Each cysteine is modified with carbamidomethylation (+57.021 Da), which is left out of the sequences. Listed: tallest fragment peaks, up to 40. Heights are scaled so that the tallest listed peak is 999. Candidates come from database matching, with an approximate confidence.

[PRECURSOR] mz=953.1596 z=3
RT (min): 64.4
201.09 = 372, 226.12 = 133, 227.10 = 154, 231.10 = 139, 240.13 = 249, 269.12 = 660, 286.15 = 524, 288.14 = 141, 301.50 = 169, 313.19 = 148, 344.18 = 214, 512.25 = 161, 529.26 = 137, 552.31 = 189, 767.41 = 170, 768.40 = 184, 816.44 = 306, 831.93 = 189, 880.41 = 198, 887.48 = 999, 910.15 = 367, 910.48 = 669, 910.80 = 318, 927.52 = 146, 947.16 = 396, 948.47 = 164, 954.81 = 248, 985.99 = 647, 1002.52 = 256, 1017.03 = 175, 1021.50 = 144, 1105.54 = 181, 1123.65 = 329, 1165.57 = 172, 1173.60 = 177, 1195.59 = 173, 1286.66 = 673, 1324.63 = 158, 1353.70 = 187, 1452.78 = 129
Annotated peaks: [(201.09, "int AE"), (227.10, "int PE"), (240.13, "int APA"), (269.12, "b2-NH3+"), (286.15, "b2+"), (512.25, "b4+"), (767.41, "y13++"), (816.44, "y7+"), (831.93, "y14++"), (887.48, "y8+"), (947.16, "precursor-H2O+++"), (985.99, "b17++"), (1002.52, "y9+"), (1017.03, "y18++"), (1021.50, "b18++"), (1165.57, "y10+"), (1173.60, "y21++"), (1195.59, "b11+"), (1286.66, "y23++"), (1324.63, "b12+")]
Candidates:
1. ERPELAEAAVEEVLRYDAPAQMITR, 90%
PTMs: none
Calculated mass: 2856.4440 Da
Share of listed intensity explained: 61%
Cleavages seen: 9 of 24
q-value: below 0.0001
Protein: Putative cytochrome P450 (cyp0831, Q70AR7)
Protein positions: 266-290
Organism: Streptomyces peucetius
Neutral mass: 2856.457 Da

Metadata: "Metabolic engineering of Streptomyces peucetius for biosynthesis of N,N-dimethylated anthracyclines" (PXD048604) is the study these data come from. The sample analysed here came from Streptomyces peucetius subsp. caesius. Digestion enzyme: trypsin. Instrument and fragmentation method: Q Exactive HF, HCD.